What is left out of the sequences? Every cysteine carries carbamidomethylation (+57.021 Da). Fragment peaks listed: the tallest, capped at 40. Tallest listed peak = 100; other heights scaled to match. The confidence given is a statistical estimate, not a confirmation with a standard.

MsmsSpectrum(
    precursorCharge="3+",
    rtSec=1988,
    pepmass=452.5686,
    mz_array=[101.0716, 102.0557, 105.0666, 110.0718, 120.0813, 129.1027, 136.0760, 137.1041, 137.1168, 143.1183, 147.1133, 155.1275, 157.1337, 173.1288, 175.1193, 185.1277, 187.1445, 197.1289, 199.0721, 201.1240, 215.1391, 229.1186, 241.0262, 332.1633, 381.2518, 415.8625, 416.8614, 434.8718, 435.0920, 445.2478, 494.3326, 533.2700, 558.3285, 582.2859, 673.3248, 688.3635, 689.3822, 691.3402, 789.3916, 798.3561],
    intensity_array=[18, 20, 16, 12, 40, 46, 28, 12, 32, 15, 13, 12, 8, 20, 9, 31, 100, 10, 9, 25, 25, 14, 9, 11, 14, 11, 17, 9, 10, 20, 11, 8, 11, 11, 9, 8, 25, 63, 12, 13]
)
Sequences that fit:
  NR[+10.0083]ETASELLM[+15.9949]R[+10.0083], moderate, 75%
Matched peaks:
185.1277	y1
445.2478	y3
102.0557	imm. E
798.3561	b7
494.3326	y4-CH4SO
332.1633	y2
582.2859	b5
558.3285	y4

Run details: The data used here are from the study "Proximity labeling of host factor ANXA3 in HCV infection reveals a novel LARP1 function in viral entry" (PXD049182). Recorded for this sample: organism: Homo sapiens; hepatitis C virus; strain: Huh7.5; material: cell lysate streptavidin pull-down; extract: biotinylated proteins, streptavidin enrichment, in-gel trypsin digest. The sample was digested using trypsin. Spectra from Q Exactive, fragmentation method HCD.